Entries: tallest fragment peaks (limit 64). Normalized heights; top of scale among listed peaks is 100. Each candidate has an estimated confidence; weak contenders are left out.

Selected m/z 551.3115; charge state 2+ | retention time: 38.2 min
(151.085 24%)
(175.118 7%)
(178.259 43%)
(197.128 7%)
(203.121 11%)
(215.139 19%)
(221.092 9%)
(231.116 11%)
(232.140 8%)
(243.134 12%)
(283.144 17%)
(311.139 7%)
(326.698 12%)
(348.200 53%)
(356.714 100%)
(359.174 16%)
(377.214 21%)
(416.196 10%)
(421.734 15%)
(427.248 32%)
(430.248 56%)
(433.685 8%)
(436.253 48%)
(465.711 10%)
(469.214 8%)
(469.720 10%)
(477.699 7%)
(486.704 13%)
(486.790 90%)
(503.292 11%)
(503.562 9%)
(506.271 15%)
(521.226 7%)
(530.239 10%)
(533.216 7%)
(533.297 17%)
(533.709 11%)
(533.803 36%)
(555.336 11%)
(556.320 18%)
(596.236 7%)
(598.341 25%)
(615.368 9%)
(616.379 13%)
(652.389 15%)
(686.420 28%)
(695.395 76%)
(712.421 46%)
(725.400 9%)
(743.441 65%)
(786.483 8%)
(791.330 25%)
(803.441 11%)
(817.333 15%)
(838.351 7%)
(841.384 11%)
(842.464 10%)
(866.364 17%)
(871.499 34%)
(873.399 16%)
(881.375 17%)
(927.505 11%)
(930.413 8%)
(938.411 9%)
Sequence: EIFPGGIRGR
Assignment confidence: 98%
Modified residues: none
Formula: C49H80N16O13
Monoisotopic mass: 1100.6091 Da
Precursor mass error: -0.6 ppm
Cleavages seen: 6 of 9
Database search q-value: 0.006
Protein: Solute carrier family 2, facilitated glucose transporter member 12 (SLC2A12, Q8TD20)
Protein positions: 489-498
Species: Homo sapiens
Stretches of unproven order: G5-R8
Fragment assignments: 175.118 [y1] | 215.139 [a2] | 232.140 [y2] | 243.134 [b2] | 348.200 [y7-NH3^2] | 356.714 [y7^2] | 421.734 [y8-NH3^2] | 430.248 [y8^2] | 486.790 [y9^2] | 598.341 [y6-NH3] | 615.368 [y6] | 695.395 [y7-NH3] | 712.421 [y7] | 842.464 [y8-NH3] | 927.505 [b9]

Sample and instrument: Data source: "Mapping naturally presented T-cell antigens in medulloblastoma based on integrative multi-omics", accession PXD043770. Origin (species): Homo sapiens. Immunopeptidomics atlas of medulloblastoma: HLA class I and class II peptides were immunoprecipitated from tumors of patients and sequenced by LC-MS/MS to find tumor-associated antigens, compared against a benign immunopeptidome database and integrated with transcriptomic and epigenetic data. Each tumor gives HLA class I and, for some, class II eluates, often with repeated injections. Was there a digestion step? No, the peptides were measured without protease treatment. Acquisition details: instrument Orbitrap Fusion Lumos, fragmentation CID.